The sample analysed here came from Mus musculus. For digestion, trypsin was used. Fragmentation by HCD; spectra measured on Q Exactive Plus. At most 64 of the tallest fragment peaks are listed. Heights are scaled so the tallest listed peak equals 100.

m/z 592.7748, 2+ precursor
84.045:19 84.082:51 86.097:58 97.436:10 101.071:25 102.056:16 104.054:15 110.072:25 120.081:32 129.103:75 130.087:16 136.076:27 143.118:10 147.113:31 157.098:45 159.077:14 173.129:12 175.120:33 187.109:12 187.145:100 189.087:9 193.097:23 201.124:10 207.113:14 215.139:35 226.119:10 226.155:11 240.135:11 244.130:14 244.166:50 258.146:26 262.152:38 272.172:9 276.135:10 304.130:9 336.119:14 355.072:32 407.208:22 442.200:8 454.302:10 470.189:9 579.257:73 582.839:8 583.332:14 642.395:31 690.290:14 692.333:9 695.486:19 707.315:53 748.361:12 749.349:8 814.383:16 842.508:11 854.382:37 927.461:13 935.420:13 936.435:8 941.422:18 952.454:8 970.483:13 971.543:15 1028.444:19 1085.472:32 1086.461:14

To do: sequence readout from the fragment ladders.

With m/z 592.7748 and charge 2+, the precursor has a neutral mass of 1183.535 Da.

y ladder (C-terminus first), start = water + proton (19.018):
y1 175.120: +156.102 = R
y3 407.208: +232.088 = maybe M + T; order not shown
y5 579.257: +172.049 = maybe D + G; order not shown
y6 707.315: +128.058 = Q
y7 854.382: +147.067 = F
y8 941.422: +87.040 = S
y9 1028.444: +87.022 = S
y10 1085.472: +57.028 = G
MH+ exceeds the last y ion by 99.07, corresponding to V

b series, N-terminal end first, starting from the mass of a proton (1.007):
b? 157.098: +156.091 = maybe R, or G + V; order not shown
b? 244.130: +87.032 = S

From these steps alone: VGSSFQ[172.049 Da][232.088 Da]R.

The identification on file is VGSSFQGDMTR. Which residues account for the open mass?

GD weighs 172.048, for the gap of 172.049.
MT weighs 232.088, for the gap of 232.088.
Total: 1183.529 Da calculated, 1183.535 Da from the precursor.

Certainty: 99%
Fragment annotation: Imm-Q-NH3 = 84.045 | Imm-Q = 101.071 | Imm-M = 104.054 | Imm-F = 120.081 | a2 = 129.103 | b2 = 157.098 | y1 = 175.120 | b3-H2O = 226.119 | b3 = 244.130 | y3 = 407.208 | y5 = 579.257 | y6-NH3 = 690.290 | y6 = 707.315 | y7 = 854.382 | y8 = 941.422 | y9 = 1028.444 | y10 = 1085.472